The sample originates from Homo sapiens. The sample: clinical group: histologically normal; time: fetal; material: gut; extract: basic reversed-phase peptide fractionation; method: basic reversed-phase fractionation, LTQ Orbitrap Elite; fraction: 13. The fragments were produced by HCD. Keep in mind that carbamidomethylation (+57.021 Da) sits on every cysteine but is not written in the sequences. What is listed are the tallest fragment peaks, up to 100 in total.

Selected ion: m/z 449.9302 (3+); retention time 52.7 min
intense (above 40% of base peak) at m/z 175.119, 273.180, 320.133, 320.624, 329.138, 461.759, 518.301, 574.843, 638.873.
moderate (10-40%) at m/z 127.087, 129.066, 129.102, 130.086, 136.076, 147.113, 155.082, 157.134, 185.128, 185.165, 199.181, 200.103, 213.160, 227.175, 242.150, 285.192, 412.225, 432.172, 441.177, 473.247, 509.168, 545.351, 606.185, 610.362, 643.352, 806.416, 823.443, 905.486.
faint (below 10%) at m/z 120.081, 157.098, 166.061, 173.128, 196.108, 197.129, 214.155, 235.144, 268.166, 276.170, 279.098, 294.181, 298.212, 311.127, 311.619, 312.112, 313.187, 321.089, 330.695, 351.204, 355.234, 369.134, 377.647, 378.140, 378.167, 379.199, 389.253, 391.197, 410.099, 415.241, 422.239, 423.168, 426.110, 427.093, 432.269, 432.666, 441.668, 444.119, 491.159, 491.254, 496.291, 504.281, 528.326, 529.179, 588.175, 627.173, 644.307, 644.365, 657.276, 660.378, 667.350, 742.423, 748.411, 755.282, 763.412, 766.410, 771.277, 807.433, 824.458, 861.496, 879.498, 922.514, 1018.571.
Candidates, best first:
  AGALLVYDITRR (prob. 0.99)
Elemental formula: C60H102N18O17
Precursor error: +1.3 ppm
Matched intensity: 55%
Backbone bonds with an ion: 10 of 11
Measured neutral mass: 1346.769 Da
Residues whose order the peaks leave open: T10-R11
Matched peaks: y8++ 518.30, y7++ 461.76, y11++ 638.87, y1 175.12, y4++ 273.18, y9++ 574.84, b2 129.07, y5-NH3 643.35, b3 200.10, y6-NH3 806.42, int. GAL 242.15, y6++ 412.23, int. LV-CO 185.17, y10++ 610.36, int. AL-CO 157.13, y7-NH3 905.49, imm(Y) 136.08, y6 823.44, y4 545.35, int. LL 227.18, a4 285.19, int. LL-CO 199.18, int. AL 185.13, int. LV 213.16, y5 660.38, y7 922.51, int. ALL 298.21, int. GALL 355.23, y4-NH3 528.33, b4 313.19, y8-NH3 1018.57, y3-NH3 415.24, y5++ 330.70, int. VYD 378.17, int. LVYD 491.25, y3 432.27, int. YD 279.10